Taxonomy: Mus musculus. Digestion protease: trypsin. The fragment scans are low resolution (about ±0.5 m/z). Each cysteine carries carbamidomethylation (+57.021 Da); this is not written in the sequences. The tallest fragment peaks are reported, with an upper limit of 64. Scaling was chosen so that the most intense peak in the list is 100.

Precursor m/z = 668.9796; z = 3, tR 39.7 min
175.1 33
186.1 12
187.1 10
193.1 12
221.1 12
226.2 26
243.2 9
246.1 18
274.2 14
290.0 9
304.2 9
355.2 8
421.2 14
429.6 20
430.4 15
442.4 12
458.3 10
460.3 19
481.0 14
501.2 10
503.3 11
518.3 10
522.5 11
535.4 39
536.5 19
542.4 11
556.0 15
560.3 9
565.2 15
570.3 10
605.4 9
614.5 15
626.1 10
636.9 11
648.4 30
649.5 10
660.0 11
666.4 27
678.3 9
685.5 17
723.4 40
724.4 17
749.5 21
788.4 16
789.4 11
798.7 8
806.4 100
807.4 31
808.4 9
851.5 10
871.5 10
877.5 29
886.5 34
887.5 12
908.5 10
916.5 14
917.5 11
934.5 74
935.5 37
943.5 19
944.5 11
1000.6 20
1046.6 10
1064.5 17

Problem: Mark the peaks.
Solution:
- 175.1: y1 +R
- 421.2: y3 +MD
- 535.4: y4 +N
- 648.4: y5 +L
- 749.5: y6 +T
- 806.4: y7 +G
- 877.5: y8 +A
- 934.5: y9 +G
- 560.3: y11 2+ +GQ
- 221.1: b2 +YG
- 503.3: b5 +PKG
- 666.4: b6 +Y
- 723.4: b7 +G
- 886.5: b8 +Y
- 943.5: b9 +G
- 518.3: y4-NH3
- 788.4: y7-H2O
- 556.0: b11-H2O 2+
- 193.1: a2
- 649.5: y5 isotope
- 724.4: b7 isotope
- 807.4: y7 isotope
- 887.5: b8 isotope
- 935.5: y9 isotope
- 944.5: b9 isotope

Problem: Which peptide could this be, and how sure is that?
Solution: {"YGPKGYGYGQGAGTLNMDR": "99%"}

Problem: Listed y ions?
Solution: y1, y3, y4, y5, y6, y7, y8, y9 and y11.